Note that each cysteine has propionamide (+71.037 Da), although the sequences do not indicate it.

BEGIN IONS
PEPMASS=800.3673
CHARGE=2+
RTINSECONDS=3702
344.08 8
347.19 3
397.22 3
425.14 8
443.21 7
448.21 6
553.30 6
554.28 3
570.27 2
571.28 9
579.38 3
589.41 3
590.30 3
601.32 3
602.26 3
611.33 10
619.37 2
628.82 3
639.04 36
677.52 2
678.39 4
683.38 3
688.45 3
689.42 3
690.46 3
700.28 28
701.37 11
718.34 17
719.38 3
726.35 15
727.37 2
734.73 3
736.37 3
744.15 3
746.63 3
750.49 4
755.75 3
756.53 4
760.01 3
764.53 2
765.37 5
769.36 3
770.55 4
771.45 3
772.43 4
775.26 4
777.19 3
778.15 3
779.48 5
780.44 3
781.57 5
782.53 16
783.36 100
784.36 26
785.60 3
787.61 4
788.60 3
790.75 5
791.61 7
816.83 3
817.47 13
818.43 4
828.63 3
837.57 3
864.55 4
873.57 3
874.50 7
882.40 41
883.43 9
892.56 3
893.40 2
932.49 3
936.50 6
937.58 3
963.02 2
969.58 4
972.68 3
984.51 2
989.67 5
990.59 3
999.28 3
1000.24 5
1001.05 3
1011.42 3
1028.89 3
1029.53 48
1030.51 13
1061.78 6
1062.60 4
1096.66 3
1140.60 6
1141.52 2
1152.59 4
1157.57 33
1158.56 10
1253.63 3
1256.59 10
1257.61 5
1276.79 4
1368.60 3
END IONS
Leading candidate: EDVVQFVGDYTDGR
Match probability: 0.99
Lower-ranked matches: none
Calculated mass: 1598.7213 Da | Precursor error: -0.8 ppm | Matched intensity: 62%
Peak labels: [(344.08, "b3"), (347.19, "y3"), (425.14, "b4-H2O"), (443.21, "b4"), (448.21, "y4"), (553.30, "b5-H2O"), (571.28, "b5"), (611.33, "y5"), (690.46, "a6"), (700.28, "b6-H2O"), (718.34, "b6"), (719.38, "b6 iso1"), (726.35, "y6"), (727.37, "y6 iso1"), (765.37, "y7-H2O"), (783.36, "y7"), (784.36, "y7 iso1"), (817.47, "b7"), (818.43, "b7 iso1"), (874.50, "b8"), (882.40, "y8"), (883.43, "y8 iso1"), (1029.53, "y9"), (1030.51, "y9 iso1"), (1152.59, "b10"), (1157.57, "y10"), (1158.56, "y10 iso1"), (1253.63, "b11"), (1256.59, "y11"), (1257.61, "y11 iso1"), (1368.60, "b12")]

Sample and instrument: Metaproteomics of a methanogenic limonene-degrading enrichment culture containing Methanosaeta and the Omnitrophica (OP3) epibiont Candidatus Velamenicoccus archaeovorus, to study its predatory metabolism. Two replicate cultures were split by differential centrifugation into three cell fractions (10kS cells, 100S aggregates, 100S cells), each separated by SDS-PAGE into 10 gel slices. Recorded for this sample: run type: fraction series; organism: Methanosaeta and Candidatus Velamenicoccus archaeovorus (enrichment culture); material: cells; medium: methanogenic medium with limonene as carbon source; extract: 10 000 S pellet (10kS cells); fraction: gel slice 10. Protease for the digest: trypsin. Peptides were fragmented with CID and the spectra were recorded on LTQ Orbitrap Velos. The fragment scans are low resolution (about ±0.5 m/z).